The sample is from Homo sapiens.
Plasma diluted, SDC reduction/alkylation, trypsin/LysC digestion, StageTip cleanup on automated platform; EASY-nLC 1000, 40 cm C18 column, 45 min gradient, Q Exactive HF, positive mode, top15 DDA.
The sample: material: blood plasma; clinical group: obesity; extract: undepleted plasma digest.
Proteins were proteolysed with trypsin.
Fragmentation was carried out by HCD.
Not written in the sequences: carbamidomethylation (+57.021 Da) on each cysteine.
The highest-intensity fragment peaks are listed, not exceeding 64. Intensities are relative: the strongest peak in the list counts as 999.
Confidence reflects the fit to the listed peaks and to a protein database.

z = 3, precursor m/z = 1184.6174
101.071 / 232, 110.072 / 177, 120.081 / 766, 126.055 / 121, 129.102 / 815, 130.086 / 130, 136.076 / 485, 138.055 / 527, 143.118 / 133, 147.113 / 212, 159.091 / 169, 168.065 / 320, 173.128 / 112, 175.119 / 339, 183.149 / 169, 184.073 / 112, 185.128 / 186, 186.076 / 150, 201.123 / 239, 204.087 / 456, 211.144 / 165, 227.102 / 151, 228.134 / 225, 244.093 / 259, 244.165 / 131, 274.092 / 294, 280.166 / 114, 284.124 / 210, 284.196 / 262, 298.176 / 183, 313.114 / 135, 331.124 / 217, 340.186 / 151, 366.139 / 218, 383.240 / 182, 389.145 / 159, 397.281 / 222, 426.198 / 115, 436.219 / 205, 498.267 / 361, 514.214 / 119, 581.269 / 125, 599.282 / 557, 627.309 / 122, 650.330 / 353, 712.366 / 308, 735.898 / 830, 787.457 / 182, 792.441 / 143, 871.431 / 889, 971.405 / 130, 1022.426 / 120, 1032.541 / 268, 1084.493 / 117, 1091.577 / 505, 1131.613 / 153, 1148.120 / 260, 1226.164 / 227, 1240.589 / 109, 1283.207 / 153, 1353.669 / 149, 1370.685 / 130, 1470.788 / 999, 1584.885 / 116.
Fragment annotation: y(1)+ 175.119, y(6)+ 787.457, y(8)+ 1032.541, y(9)+ 1131.613, y(12)+ 1470.788, y(12)++ 735.898, y(13)++ 792.441, y(18)++ 1091.577, y(19)++ 1148.120, y(21)++ 1226.164, b(2)+ 244.093, b(3)+ 331.124, b(13)+ 1370.685, b(3)-H2O+ 313.114, b(4)-H2O+ 426.198, b(5)-NH3+ 514.214, b(9)-NH3+ 971.405, b(10)-NH3+ 1084.493, b(12)-NH3+ 1240.589, b(13)-NH3+ 1353.669, a(1)+ 101.071, internal PLS-H2O 280.166, internal PLS 298.176, internal IPE 340.186, internal SWD 389.145, internal PLSWD 599.282, internal PLSWDI 712.366, imm. W 159.091
Candidate peptides: {"QDSLSSQNQLGVLPLSWDIPELVNMGQWKIR": "90%"}
Modifications: none | Calculated monoisotopic mass: 3550.8242 Da | Bonds covered: 11 of 30 | Order taken from the database: Q1-D2, L4-L10, G11-V12, P14-D18, P20-L22, N24-M25, G26-I30